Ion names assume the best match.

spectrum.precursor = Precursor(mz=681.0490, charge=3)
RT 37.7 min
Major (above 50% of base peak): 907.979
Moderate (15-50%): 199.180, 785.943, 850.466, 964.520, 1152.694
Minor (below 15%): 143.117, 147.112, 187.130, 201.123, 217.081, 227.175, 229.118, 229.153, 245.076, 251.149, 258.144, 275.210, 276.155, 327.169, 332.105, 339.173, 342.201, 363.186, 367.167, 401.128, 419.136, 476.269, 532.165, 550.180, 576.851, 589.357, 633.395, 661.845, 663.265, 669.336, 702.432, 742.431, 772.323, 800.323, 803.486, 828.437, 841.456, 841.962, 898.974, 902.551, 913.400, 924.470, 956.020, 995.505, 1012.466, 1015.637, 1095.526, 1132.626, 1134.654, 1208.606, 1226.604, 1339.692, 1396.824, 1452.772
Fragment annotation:
- 147.112: y1
- 276.155: y2
- 363.186: y3
- 476.269: y4
- 589.357: y5
- 702.432: y6
- 803.486: y7
- 902.551: y8
- 1015.637: y9
- 1152.694: y10
- 576.851: y10^2
- 633.395: y11^2
- 1396.824: y12
- 742.431: y13^2
- 785.943: y14^2
- 850.466: y15^2
- 907.979: y16^2
- 964.520: y17^2
- 227.175: b2
- 342.201: b3
- 1339.692: b12
- 1452.772: b13
- 258.144: y2-H2O
- 841.456: y15-H2O^2
- 898.974: y16-H2O^2
- 199.180: a2
- 201.123: internal-VT
- 217.081: internal-ES
- 229.118: internal-LD
- 245.076: internal-DE
- 251.149: internal-LH
- 332.105: internal-DES
- 841.962: y15-H2O^2 M+1
Peptide candidates:
- LLDESSMLHLVTLLISEK | 0.99
Error: +3.7 ppm
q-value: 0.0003

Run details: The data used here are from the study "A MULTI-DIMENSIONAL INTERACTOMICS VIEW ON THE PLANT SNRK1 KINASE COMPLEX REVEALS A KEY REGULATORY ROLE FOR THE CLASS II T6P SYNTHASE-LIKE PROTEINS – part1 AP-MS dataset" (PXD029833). Source organism: Arabidopsis thaliana. Proteins were cut into peptides with trypsin.